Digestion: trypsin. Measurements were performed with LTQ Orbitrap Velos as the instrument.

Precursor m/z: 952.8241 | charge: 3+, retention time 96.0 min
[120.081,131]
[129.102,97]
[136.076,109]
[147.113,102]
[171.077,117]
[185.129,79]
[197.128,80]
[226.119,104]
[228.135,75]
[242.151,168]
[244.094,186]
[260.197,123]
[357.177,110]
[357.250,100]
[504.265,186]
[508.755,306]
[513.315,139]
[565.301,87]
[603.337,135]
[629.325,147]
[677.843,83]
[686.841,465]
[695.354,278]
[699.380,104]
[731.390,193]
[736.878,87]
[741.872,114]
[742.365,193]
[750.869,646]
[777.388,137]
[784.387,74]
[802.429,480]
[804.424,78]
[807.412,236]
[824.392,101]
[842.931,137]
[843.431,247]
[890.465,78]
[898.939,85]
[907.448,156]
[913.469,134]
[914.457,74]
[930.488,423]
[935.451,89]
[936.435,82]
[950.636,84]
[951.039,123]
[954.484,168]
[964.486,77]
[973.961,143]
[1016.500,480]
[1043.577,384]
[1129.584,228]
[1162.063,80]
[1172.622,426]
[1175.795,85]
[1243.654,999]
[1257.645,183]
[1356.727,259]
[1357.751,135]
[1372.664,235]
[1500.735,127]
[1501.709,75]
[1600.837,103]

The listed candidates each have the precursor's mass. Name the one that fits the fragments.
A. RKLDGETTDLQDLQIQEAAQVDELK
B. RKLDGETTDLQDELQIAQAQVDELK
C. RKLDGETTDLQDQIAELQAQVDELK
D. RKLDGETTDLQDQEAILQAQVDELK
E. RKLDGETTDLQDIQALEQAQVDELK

C.

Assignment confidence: almost certain, 99%
Annotated peaks: 1243.65 y11 | 750.87 b13++ | 802.43 y7 | 1016.50 b9 | 686.84 b12++ | 1172.62 y10 | 930.49 y8 | 1043.58 y9 | 508.76 b9++ | 1356.73 y12 | 843.43 b15++ iso1 | 807.41 b14++ | 1372.66 b12 | 1129.58 b10 | 731.39 y6 | 244.09 QD internal | 504.27 y4 | 1257.65 b11 | 242.15 LQ internal | 907.45 b16++ | 629.33 b11++ | 513.32 b4 | 842.93 b15++ | 603.34 y5 | 913.47 y8-NH3 | 1500.74 b13 | 260.20 y2 | 741.87 b13-H2O++ | 357.18 DLQ internal | 699.38 b6 | 147.11 y1 | 129.10 y1-H2O | 565.30 b10++ | 898.94 b16-NH3++ | 677.84 b12-H2O++ | 185.13 IA internal | 228.14 QV internal